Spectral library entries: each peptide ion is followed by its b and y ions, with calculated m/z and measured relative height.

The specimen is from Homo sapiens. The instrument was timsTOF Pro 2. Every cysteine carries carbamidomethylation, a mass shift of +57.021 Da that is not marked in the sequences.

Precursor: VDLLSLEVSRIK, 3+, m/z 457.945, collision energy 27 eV
503.33 816 y4
602.40 575 y5
636.88 824 y11 2+
731.44 208 y6
844.53 533 y7
931.56 999 y8
1044.64 666 y9

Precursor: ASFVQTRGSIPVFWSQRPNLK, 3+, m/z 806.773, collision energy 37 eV
306.14 236 b3
421.75 570 y7 2+
467.74 594 b9 2+
471.29 551 y4
572.81 405 b11 2+
588.32 269 y9 2+
627.39 236 y5
634.32 203 b6
686.38 744 y11 2+
695.88 867 b13 2+
755.45 288 y6
788.92 999 b14 2+
790.42 613 b7
842.48 288 y7
934.47 372 b9
974.51 514 b17 2+
1007.55 306 y17 2+
1028.56 184 y8
1047.56 420 b10
1057.09 42 y18 2+
1080.06 372 b19 2+
1136.60 297 b20 2+
1144.61 500 b11
1175.63 42 y9
1243.68 94 b12
1274.70 386 y10
1371.75 132 y11
1390.75 325 b13

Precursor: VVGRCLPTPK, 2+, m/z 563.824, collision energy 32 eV
244.17 236 y2
256.17 73 b3
345.21 87 y3
412.27 70 b4
442.27 105 y4
555.35 35 y5
572.30 120 b5
685.38 230 b6
715.38 107 y6
782.43 60 b7
871.48 96 y7
883.48 999 b8
928.50 162 y8
980.53 41 b9
1027.57 78 y9

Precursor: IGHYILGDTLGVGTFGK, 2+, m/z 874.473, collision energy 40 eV
308.17 413 b3
452.25 380 y4
471.24 837 b4
509.27 614 y5
584.32 647 b5
608.34 463 y6
665.36 469 y7
697.40 636 b6
754.42 720 b7
778.45 999 y8
869.45 340 b8
879.49 402 y9
970.50 352 b9
994.52 346 y10
1051.54 553 y11
1083.58 352 b10
1164.63 285 y12
1239.67 580 b12
1277.71 491 y13
1440.77 380 y14
1544.81 357 b15

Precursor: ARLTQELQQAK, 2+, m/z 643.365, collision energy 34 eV
570.34 841 b5
699.38 852 b6
716.39 778 y6
812.46 873 b7
844.45 999 y7
940.52 978 b8
945.50 736 y8
1068.58 641 b9
1139.62 715 b10

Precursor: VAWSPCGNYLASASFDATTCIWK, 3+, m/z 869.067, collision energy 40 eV
333.19 578 y2
444.22 481 b4
446.28 301 y3
606.31 235 y4
707.35 554 y5
808.40 355 y6
872.37 223 b8
879.44 614 y7
924.44 915 y16 2+
994.47 999 y8
1035.44 331 b9
1081.49 759 y19 2+
1141.53 289 y9
1148.52 409 b10
1219.56 554 b11
1228.57 319 y10
1377.63 951 b13
1386.64 78 y12
1457.67 235 y13
1464.66 433 b14

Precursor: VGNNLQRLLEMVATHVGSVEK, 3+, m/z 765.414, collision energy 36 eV
378.21 569 y7 2+
428.73 773 y8 2+
448.26 552 b8 2+
462.26 418 y4
464.25 767 y9 2+
498.27 453 b5
504.80 720 b9 2+
513.78 987 y10 2+
519.28 308 y5
569.32 993 b10 2+
579.30 482 y11 2+
618.35 679 y6
626.33 337 b6
634.84 813 b11 2+
643.82 999 y12 2+
719.90 116 b13 2+
755.40 447 y7
770.42 616 b14 2+
782.43 459 b7
834.96 523 y15 2+
856.45 436 y8
888.48 720 b16 2+
895.51 552 b8
898.99 465 y16 2+
927.49 651 y9
955.53 633 y17 2+
960.51 447 b18 2+
1008.59 267 b9
1010.04 546 b19 2+
1012.55 627 y18 2+
1026.56 337 y10
1074.57 767 b20 2+
1098.08 476 y20 2+
1137.64 302 b10
1157.60 134 y11
1268.68 407 b11
1286.64 430 y12
1367.75 52 b12
1539.83 598 b14

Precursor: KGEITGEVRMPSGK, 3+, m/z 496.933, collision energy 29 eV
204.13 283 y2
291.17 202 y3
315.17 449 b3
358.18 211 b7 2+
387.72 306 y7 2+
388.22 927 y4
428.25 273 b4
480.75 394 y9 2+
485.77 534 b9 2+
519.26 117 y5
529.30 218 b5
531.27 358 y10 2+
586.32 316 b6
587.82 325 y11 2+
599.82 290 b11 2+
643.33 290 b12 2+
652.34 768 y12 2+
671.84 322 b13 2+
675.36 628 y6
680.85 999 y13 2+
715.36 182 b7
774.43 293 y7
903.47 309 y8
960.49 355 y9
1061.54 345 y10
1101.57 91 b10
1174.62 140 y11

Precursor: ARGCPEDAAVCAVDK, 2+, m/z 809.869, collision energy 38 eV
361.21 999 y3
432.25 480 y4
592.28 869 y5
671.29 351 b6
786.32 511 b7
833.42 526 y8
928.39 412 b9
1027.46 701 b10
1258.53 206 b12
1357.60 328 b13

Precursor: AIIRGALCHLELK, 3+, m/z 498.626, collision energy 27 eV
260.20 337 y2
389.24 241 y3
454.31 155 b4
496.78 409 b9 2+
502.32 325 y4
511.34 320 b5
553.32 294 b10 2+
582.37 325 b6
598.83 299 y10 2+
617.84 999 b11 2+
639.38 442 y5
655.37 535 y11 2+
674.38 239 b12 2+
695.46 617 b7
711.92 306 y12 2+
799.41 241 y6
855.49 471 b8
992.55 155 b9
1040.56 210 y9
1234.67 65 b11

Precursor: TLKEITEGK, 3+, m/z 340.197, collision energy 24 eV
333.18 728 y3
343.23 960 b3
402.73 534 y7 2+
434.22 767 y4
472.28 356 b4
547.31 596 y5
585.36 728 b5
676.35 999 y6
804.45 651 y7

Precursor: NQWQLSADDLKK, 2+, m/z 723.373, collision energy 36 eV
243.11 449 b2
429.19 344 b3
503.32 613 y4
557.25 486 b4
670.33 291 b5
689.38 666 y6
776.41 502 y7
889.50 571 y8
1017.56 143 y9
1058.45 248 b9
1171.54 264 b10
1203.64 999 y10
1299.63 365 b11